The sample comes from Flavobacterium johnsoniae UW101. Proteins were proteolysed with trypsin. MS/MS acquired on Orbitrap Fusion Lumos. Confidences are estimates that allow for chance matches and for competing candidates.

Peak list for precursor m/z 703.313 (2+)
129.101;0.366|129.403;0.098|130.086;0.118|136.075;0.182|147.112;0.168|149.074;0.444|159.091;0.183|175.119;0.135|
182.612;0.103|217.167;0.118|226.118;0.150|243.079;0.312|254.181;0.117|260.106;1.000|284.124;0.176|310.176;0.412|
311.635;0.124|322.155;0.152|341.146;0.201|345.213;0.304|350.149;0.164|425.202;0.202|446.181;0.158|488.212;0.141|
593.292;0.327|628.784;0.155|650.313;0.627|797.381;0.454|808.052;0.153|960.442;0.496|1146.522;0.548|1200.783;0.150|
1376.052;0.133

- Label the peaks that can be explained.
  y1-H2O = 129.101, y1-NH3 = 130.086, Imm-Y = 136.075, y1 = 147.112, Imm-W = 159.091, internal-GPA = 226.118, b2-NH3 = 243.079, b2 = 260.106, internal-PAD = 284.124, y2 = 310.176, internal-WY-CO = 322.155, internal-GPAD = 341.146, internal-WY = 350.149, y3 = 425.202, b3 = 446.181, y5 = 593.292, y10-H2O²⁺ = 628.784, y6 = 650.313, y7 = 797.381, y8 = 960.442, y9 = 1146.522

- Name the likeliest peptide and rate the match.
  MQWYFGPADYK [very strong, 99%]

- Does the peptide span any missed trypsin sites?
  No.

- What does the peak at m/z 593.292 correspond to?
  m/z 593.292 is identified as y5, representing the last 5 residues (PADYK), charge 1+.

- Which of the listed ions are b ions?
  b2 and b3.

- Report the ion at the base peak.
  m/z 260.106, ion b2, the first 2 residues (MQ), charge 1+.